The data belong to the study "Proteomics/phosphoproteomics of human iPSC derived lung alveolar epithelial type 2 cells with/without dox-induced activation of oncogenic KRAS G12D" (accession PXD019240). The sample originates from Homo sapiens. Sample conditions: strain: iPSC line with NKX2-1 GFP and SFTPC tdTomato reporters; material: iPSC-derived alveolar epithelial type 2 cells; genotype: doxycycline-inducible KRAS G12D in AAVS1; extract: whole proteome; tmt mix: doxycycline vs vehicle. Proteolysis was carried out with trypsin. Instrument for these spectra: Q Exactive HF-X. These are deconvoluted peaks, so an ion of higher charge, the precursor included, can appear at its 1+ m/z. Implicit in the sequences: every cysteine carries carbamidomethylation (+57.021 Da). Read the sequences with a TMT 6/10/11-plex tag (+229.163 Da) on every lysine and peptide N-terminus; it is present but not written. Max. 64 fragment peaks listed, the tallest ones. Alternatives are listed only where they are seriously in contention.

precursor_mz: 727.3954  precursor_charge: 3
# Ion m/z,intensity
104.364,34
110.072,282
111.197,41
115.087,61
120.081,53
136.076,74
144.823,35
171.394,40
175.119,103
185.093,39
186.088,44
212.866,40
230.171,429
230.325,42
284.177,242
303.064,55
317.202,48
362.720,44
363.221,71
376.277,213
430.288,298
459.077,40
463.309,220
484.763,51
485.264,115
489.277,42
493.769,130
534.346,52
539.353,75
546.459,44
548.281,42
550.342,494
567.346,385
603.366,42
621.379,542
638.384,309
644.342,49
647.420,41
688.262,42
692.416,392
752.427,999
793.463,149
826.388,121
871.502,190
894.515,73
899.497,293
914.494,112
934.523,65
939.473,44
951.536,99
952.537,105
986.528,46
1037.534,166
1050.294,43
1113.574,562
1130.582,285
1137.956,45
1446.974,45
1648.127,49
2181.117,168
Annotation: y1 = 376.277; y2 = 463.309; y3 = 550.342; y4 = 621.379; y5 = 692.416; y6 = 793.463; y7 = 894.515; y8 = 951.536; b1 = 317.202; b2 = 430.288; b3 = 567.346; b3++ = 284.177; b4 = 638.384; b5 = 752.427; b6 = 899.497; b7 = 986.528; b7++ = 493.769; b9 = 1130.582; y4-H2O = 603.366; b7-H2O++ = 484.763; a3 = 539.353; a6 = 871.502; internal-AN = 186.088; Imm-H = 110.072; Imm-F = 120.081; cleaved tag = 230.171; y8 iso1 = 952.537
Suggested sequence: SIHANFSSGVGTTAASSK, confident, 99%
Chemical formula: C88[13C]8H156N24[15N]2O31
Protein's organism: Homo sapiens
Observed mass: 2179.164 Da